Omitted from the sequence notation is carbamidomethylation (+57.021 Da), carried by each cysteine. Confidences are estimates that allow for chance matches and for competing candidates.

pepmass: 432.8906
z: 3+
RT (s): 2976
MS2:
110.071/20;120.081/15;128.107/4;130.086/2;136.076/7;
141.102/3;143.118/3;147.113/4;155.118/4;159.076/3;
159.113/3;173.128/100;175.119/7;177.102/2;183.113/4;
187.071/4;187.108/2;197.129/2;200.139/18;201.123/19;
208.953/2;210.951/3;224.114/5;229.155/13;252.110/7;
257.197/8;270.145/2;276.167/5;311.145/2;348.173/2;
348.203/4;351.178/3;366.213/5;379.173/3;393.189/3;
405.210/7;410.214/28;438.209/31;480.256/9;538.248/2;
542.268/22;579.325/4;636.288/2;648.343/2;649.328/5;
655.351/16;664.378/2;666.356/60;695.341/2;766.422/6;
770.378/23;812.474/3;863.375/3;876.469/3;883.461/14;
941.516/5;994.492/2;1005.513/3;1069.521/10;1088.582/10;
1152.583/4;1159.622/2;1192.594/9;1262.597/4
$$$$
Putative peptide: NIGEIDLHETR, 0.99
PTMs: none
Elemental formula: C54H89N17O20
Monoisotopic mass: 1295.6470 Da
Precursor mass error: +2.3 ppm
Share of listed intensity explained: 25%
Cleavages seen: 8 of 10
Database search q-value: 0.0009
Measured neutral mass: 1295.650 Da
Annotated peaks:
- Imm-H, 110.071
- y1, 175.119
- a2, 200.139
- y2, 276.167
- y3, 405.210
- y4, 542.268
- y5, 655.351
- y6, 770.378
- y7, 883.461
- y8-H2O, 994.492
- y9, 1069.521

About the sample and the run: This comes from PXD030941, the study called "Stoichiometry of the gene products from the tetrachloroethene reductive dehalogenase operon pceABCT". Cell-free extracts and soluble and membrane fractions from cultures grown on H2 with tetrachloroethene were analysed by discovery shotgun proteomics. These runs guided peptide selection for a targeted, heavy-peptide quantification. The proteins had been digested by trypsin. Recorded on Orbitrap Exploris 480.